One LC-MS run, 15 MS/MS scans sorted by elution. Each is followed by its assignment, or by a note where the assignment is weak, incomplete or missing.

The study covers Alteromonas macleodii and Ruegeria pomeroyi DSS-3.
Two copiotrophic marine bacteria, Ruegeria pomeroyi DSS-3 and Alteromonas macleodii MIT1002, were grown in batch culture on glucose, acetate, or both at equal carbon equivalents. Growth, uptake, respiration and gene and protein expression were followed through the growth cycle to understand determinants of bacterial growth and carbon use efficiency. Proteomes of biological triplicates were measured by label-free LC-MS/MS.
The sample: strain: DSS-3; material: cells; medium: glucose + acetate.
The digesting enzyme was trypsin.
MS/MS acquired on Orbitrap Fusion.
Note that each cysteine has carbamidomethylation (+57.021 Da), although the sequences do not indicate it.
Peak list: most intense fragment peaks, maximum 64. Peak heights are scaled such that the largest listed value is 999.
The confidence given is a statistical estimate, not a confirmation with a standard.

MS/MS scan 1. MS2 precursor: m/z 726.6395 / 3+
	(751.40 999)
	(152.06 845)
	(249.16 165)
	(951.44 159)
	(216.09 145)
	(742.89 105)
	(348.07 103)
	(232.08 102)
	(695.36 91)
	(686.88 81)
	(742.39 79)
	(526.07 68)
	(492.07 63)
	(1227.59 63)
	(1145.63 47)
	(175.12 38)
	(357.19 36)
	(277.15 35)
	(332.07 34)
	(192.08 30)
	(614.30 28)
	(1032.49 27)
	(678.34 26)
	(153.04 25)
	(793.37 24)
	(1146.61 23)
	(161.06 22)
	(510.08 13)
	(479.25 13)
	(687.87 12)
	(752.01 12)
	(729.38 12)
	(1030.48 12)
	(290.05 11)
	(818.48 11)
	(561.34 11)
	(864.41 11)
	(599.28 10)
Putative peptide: unassigned

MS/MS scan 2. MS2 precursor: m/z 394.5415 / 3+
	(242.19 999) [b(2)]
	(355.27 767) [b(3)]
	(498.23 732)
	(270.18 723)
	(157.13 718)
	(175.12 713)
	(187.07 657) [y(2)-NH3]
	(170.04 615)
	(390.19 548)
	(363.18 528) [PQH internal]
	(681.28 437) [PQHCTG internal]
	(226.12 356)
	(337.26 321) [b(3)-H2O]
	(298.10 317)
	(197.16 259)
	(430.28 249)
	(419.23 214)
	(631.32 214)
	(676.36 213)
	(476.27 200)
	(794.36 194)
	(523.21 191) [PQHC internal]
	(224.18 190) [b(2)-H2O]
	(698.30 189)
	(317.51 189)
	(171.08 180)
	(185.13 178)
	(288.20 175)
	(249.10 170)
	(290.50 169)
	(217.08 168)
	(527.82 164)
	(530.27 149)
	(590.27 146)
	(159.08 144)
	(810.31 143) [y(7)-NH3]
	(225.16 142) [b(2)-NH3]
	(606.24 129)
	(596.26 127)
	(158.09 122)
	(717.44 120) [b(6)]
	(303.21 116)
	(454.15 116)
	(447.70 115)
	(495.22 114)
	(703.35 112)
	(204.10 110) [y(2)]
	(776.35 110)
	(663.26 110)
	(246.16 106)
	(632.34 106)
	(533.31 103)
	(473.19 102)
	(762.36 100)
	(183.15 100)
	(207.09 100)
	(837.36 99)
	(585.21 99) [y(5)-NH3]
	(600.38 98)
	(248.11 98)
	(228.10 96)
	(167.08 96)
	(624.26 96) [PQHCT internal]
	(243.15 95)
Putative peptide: LKLPQHCTGQ
Certainty: possible, 60%

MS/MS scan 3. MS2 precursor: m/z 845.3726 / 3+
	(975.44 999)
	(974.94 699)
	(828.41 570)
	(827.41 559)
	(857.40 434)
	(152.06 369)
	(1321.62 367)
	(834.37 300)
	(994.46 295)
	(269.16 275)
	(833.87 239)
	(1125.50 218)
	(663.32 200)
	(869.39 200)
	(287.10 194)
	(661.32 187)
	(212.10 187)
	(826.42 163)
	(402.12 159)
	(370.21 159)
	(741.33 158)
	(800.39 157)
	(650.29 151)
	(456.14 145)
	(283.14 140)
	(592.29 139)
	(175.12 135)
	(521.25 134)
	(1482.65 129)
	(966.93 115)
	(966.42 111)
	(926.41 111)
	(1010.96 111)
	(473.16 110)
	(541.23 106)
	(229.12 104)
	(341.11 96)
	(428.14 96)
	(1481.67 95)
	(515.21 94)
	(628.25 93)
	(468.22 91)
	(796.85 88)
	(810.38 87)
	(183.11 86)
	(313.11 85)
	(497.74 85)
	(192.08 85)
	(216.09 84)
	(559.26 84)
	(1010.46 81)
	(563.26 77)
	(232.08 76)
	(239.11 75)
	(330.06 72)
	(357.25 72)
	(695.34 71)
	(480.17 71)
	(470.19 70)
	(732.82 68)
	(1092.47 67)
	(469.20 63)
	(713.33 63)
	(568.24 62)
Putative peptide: no peptide assigned

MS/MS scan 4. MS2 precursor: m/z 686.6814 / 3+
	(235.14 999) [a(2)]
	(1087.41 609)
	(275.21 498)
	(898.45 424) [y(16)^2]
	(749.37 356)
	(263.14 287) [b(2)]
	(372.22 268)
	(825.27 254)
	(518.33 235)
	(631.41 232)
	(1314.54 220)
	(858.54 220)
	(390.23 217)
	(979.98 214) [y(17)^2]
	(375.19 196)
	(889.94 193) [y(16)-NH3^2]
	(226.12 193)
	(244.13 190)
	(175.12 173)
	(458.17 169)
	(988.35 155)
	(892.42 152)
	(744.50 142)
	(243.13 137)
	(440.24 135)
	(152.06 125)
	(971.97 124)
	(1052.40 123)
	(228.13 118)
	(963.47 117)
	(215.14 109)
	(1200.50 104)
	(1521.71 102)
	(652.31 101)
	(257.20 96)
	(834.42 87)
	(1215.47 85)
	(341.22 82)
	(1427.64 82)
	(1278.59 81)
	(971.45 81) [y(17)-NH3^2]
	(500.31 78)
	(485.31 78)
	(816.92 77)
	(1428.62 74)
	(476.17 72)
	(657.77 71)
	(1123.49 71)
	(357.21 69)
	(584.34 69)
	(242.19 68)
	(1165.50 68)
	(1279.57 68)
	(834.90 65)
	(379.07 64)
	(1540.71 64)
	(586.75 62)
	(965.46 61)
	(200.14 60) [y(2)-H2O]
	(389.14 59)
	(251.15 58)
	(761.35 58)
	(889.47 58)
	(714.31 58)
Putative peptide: VYGYLRASTEEQDATRAK
Certainty: possible, 50%

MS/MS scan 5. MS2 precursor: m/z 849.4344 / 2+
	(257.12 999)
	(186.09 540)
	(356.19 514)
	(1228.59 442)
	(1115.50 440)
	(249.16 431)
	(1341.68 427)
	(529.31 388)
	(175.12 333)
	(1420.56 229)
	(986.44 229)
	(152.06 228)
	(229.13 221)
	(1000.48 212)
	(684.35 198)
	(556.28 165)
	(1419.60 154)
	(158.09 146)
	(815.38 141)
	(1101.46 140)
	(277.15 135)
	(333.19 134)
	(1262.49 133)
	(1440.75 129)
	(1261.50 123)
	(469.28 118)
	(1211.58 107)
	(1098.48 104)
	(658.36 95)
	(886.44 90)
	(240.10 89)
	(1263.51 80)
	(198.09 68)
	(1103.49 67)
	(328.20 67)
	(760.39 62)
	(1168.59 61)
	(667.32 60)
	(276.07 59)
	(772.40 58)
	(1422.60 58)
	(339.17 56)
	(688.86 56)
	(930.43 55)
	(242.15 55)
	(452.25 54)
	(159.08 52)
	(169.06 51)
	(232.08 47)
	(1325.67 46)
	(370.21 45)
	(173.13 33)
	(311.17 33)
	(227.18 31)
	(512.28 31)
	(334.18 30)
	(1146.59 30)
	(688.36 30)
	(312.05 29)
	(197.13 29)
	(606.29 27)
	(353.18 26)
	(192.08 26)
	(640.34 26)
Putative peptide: no reliable match

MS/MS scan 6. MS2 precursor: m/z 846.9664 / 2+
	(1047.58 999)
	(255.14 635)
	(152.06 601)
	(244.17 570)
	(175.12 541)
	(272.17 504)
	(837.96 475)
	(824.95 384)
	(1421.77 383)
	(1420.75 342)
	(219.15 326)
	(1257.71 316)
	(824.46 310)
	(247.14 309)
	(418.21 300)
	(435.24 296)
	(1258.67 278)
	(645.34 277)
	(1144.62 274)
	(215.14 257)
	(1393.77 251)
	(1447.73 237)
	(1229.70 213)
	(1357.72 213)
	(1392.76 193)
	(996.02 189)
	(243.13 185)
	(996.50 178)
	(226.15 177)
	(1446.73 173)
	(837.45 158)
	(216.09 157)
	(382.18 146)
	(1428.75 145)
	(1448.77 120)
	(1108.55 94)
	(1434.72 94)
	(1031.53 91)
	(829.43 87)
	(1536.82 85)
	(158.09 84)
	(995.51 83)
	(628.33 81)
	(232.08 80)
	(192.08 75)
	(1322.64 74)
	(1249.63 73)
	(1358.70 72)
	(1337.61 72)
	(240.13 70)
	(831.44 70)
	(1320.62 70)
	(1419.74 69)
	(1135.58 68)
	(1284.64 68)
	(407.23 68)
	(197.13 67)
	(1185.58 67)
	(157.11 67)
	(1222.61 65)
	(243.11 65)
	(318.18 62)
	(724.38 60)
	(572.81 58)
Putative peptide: unassigned
A peptide near this m/z would explain some peaks: VFAGNRPSTTLIYPR (2+, m/z 846.46): y(1) 175.12, b(2) 247.14, y(2) 272.17, b(3) 318.18, y(3) 435.24, b(6) 645.34, b(8) 829.43, b(10) 1031.53, y(9) 1047.58, b(11) 1144.62

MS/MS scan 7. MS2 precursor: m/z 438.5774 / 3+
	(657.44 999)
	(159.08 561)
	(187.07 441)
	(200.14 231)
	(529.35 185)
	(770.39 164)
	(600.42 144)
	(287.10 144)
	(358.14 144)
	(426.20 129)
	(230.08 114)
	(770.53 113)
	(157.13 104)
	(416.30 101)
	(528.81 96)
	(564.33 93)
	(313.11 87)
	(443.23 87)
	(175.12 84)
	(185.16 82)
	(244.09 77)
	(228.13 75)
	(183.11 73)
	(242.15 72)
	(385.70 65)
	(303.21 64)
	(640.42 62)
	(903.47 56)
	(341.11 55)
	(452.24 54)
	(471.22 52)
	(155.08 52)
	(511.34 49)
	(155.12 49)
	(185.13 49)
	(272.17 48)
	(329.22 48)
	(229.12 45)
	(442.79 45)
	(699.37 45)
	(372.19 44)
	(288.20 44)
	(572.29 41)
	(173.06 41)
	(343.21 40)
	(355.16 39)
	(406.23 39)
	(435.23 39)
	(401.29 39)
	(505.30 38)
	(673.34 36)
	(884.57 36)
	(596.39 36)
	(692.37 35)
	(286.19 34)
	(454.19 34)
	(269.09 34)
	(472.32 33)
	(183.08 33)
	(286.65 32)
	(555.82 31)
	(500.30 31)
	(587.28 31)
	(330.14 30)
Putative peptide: unassigned

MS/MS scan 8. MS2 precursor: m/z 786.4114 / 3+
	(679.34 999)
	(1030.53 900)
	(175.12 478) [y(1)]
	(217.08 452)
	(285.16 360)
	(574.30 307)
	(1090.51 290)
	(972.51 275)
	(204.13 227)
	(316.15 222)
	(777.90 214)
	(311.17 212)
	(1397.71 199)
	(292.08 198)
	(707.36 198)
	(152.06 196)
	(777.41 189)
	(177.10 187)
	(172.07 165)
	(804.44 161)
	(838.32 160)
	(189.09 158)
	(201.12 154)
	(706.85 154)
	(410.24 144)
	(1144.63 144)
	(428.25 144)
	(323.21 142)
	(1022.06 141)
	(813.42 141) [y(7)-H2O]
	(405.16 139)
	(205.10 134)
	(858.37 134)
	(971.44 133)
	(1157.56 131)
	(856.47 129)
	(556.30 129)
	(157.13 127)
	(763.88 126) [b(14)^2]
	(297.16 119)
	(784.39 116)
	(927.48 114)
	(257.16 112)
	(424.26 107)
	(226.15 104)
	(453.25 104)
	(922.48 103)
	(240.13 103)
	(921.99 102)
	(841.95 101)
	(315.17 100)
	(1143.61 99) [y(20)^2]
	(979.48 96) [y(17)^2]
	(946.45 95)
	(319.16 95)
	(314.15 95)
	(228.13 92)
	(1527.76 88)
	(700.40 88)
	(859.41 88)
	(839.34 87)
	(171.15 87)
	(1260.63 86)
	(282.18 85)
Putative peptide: ASKLPM[+15.9949]VLNPDMGRIWTANAR
Certainty: unlikely, 15%
Next best: ASKLPMVLNPDM[+15.9949]GRIWTANAR, unlikely, 10%

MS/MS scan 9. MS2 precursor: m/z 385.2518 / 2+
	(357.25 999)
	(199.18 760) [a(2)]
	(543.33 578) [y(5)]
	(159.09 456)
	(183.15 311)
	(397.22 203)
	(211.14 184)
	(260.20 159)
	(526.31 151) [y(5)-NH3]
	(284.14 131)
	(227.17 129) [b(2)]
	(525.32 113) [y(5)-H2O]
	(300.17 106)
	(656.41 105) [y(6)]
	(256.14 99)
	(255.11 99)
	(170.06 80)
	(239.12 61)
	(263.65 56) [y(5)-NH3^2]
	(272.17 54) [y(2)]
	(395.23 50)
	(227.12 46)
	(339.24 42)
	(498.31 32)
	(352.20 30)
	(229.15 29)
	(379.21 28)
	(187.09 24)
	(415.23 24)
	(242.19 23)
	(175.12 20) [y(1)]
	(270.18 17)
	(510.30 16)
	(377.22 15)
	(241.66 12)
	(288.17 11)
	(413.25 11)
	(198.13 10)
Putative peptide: LLTGLPR
Certainty: unlikely, 25%
Next best: ILTGLPR, unlikely, 25%

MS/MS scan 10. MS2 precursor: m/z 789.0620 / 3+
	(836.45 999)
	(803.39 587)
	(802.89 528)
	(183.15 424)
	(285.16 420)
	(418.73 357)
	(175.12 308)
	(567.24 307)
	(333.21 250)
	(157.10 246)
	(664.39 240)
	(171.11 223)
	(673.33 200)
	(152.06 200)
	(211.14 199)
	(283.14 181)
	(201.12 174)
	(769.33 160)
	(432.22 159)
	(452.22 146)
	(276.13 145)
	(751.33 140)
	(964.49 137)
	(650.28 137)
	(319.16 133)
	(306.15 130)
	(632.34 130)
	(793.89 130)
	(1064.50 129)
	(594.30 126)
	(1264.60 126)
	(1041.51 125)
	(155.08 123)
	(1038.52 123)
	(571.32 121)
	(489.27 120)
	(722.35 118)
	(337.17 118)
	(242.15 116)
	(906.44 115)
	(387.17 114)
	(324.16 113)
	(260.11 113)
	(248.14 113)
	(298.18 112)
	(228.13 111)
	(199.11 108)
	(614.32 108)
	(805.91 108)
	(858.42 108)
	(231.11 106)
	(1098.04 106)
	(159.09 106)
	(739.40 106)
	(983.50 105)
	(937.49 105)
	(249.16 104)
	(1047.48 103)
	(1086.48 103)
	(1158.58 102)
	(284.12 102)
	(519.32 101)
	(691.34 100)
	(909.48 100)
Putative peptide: unknown

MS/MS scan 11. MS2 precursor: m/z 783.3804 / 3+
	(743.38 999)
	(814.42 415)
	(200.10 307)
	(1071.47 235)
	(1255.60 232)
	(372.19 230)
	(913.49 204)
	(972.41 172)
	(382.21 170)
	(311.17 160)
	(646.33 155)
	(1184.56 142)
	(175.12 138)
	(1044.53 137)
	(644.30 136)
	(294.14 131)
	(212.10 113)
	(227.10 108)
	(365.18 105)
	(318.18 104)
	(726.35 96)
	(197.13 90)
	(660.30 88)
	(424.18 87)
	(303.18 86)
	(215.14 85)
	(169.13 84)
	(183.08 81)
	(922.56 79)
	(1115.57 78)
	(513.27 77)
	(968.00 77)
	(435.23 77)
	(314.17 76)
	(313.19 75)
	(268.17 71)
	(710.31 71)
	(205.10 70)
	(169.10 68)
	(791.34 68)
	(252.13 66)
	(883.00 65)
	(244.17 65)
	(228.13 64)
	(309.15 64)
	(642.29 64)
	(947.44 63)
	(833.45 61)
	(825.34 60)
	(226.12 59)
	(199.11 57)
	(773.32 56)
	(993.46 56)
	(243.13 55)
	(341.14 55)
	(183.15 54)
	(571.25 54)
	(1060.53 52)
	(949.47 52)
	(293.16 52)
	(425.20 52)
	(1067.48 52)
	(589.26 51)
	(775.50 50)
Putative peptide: none found
A peptide near this m/z would explain some peaks: AQIEAMPEGGTFAMVAPPNPYR (3+, m/z 783.04): y(1) 175.12, b(2) 200.10, b(3) 313.19, y(3) 435.23, b(5) 513.27, b(6) 644.30, y(5) 646.33, y(6) 743.38, y(7) 814.42, y(8) 913.49, y(9) 1044.53, y(10) 1115.57

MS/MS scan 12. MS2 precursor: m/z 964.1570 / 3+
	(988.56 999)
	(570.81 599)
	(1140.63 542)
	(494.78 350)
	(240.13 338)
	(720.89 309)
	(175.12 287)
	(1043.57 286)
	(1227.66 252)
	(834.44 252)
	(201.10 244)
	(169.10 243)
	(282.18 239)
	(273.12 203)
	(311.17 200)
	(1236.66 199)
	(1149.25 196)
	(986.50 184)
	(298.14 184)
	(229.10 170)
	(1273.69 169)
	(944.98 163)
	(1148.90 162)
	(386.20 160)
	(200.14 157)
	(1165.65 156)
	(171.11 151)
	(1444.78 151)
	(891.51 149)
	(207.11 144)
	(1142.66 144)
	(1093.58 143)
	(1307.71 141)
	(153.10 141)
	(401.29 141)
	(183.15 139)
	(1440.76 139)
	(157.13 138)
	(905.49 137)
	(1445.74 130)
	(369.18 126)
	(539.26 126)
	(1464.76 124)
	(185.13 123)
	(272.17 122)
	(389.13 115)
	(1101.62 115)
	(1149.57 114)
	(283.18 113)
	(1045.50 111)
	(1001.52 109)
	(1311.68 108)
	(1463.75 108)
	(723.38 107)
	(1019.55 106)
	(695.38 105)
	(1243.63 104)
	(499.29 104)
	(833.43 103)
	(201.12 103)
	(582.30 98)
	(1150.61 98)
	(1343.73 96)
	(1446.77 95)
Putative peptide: no peptide assigned
A peptide near this m/z would explain some peaks: SGGAILGESSDALELSEGDLPPVIYFPR (3+, m/z 963.82): y(1) 175.12, y(2) 272.17, b(4) 273.12, b(5) 386.20, b(6) 499.29, y(4) 582.30, y(5) 695.38, y(7) 891.51, y(8) 988.56, y(11) 1273.69

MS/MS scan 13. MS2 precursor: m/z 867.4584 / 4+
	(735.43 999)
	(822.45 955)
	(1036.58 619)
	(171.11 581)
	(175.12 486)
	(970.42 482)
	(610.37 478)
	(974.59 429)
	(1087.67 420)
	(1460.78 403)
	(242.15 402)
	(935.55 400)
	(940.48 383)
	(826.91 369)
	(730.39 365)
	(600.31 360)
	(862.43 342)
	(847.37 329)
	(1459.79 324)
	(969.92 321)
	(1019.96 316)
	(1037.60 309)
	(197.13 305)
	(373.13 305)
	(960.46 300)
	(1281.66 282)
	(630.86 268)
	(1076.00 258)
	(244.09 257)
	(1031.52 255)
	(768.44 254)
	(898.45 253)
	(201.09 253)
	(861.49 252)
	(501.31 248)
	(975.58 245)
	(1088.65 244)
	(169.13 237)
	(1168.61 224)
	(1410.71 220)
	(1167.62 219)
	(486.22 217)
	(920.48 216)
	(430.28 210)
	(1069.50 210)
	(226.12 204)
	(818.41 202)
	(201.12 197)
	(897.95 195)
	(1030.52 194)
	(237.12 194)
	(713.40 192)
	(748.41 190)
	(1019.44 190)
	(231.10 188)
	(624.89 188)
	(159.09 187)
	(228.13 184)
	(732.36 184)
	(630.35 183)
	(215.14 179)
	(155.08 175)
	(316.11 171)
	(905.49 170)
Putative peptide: no peptide assigned

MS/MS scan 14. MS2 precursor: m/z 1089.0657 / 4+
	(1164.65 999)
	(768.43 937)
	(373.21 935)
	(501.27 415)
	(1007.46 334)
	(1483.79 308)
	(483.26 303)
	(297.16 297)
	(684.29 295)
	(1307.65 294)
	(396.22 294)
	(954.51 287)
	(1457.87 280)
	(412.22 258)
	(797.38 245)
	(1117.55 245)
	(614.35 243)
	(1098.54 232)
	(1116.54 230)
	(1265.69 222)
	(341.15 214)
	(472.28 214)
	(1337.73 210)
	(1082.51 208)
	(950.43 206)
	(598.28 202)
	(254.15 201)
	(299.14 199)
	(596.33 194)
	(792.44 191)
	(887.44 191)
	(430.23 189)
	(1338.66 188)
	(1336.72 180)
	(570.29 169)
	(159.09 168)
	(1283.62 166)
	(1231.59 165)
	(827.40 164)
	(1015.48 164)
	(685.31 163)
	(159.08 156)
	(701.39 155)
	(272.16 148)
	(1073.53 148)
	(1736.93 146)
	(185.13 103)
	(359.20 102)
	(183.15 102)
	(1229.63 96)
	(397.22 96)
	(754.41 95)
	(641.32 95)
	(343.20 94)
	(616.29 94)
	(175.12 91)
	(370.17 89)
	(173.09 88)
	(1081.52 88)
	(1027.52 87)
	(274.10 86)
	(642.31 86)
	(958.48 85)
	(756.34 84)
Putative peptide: no confident match

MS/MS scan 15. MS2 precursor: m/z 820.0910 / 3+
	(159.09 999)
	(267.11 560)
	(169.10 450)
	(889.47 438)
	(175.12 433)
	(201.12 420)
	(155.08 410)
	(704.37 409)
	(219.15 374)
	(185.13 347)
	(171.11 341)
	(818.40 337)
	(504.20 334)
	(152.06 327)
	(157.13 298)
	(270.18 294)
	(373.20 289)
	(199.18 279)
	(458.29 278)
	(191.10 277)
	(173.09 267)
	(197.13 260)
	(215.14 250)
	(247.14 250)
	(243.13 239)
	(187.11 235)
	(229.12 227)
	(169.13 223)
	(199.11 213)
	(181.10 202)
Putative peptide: none found